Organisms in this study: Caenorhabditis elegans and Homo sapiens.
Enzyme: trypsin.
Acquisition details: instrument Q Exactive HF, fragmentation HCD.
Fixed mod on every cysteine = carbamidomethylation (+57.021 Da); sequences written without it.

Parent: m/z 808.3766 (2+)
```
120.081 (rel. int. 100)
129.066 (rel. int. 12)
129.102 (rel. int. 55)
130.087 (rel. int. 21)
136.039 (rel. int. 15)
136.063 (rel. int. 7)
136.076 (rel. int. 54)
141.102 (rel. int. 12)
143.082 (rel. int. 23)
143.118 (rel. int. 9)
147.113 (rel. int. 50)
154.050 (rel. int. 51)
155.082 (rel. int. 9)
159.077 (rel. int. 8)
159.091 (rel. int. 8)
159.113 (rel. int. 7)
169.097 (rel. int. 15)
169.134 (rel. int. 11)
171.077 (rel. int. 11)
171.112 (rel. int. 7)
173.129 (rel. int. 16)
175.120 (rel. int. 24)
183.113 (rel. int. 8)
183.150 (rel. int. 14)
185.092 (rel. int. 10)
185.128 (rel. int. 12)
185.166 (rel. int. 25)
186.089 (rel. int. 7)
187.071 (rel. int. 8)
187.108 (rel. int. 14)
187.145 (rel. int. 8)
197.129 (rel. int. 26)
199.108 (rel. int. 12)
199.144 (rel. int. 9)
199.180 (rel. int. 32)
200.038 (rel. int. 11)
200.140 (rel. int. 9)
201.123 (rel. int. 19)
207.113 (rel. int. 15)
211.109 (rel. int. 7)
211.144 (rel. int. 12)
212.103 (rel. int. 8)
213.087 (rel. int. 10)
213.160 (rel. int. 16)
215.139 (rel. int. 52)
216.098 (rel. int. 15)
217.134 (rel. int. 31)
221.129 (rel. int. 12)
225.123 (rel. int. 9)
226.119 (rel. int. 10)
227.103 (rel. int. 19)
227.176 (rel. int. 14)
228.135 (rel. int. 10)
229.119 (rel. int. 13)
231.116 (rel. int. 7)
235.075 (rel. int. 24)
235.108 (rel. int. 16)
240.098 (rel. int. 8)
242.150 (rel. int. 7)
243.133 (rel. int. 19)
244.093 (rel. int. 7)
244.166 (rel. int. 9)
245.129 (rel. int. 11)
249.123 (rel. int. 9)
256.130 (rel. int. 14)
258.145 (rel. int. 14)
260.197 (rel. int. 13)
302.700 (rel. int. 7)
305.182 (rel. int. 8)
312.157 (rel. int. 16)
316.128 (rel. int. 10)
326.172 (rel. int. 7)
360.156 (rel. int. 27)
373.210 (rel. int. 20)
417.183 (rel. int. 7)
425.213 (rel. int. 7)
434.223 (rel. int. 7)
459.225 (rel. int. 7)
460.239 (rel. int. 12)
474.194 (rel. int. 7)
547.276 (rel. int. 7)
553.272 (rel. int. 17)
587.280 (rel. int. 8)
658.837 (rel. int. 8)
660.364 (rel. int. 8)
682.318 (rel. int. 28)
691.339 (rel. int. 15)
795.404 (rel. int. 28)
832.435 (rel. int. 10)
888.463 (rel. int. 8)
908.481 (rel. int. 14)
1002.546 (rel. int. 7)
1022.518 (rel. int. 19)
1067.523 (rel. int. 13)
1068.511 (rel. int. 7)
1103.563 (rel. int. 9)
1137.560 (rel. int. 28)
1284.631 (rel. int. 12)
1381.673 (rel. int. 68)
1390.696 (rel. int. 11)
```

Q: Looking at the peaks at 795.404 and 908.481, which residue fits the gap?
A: With a residue mass of 113.084, leucine or isoleucine (L/I) matches the gap of 113.077.

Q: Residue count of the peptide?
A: Residues: 13.

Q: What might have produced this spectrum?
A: SM[Oxidation]PFDNLLEQYSR - secure

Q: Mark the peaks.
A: 120.081: imm. F, 136.076: imm. Y, 171.077: b2-CH4SO, 175.120: y1, 235.075: b2, 245.129: y2-NH3, 360.156: int. PFD, 425.213: y3, 553.272: y4, 587.280: int. PFDNL, 682.318: y5, 691.339: y11^2, 795.404: y6, 908.481: y7, 1022.518: y8, 1137.560: y9, 1284.631: y10, 1381.673: y11